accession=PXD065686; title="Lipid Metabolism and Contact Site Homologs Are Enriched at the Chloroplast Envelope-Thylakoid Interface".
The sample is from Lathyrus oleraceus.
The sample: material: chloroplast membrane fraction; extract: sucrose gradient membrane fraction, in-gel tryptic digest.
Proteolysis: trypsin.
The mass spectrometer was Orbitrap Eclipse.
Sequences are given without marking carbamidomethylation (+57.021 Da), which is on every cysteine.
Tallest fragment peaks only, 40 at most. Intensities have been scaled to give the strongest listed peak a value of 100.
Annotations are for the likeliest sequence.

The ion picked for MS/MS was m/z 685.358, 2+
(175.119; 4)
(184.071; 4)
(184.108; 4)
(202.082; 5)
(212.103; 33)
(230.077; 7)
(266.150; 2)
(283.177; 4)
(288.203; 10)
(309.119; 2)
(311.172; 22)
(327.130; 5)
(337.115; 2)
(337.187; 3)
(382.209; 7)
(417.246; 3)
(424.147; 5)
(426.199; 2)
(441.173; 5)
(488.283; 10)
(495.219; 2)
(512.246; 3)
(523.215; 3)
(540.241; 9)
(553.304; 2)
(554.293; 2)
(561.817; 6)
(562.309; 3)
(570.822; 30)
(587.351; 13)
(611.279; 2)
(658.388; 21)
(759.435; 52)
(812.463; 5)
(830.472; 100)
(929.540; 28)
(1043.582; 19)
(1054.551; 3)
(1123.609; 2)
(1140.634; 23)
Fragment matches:
mz,ion
175.12,y1
184.11,int. PN-CO
202.08,a2
212.10,int. PN
230.08,b2
288.20,y2
309.12,b3-H2O
311.17,int. PNV
327.13,b3
382.21,int. PNVA
417.25,y3
424.15,b4-NH3
426.20,int. DPNV
441.17,b4
488.28,y4
512.25,a5
523.22,b5-NH3
540.24,b5
554.29,int. PNVATA
561.82,y11-H2O++
562.31,y11-NH3++
570.82,y11++
587.35,y5
611.28,b6
658.39,y6
759.44,y7
812.46,y8-H2O
830.47,y8
929.54,y9
1043.58,y10
1123.61,y11-NH3
1140.63,y11
Call: NDPNVATAVAELR
Estimated confidence: 0.99
Mods: none
Molecular formula: C57H96N18O21
Calculated monoisotopic mass: 1368.6997 Da
Matched intensity: 95%
Backbone bonds with an ion: 11 of 12
From protein: Photosystem II repair protein PSB27-H1, chloroplastic (KIW84_070972, A0A9D4VHL1)
Protein positions: 90-102
Organism: Pisum sativum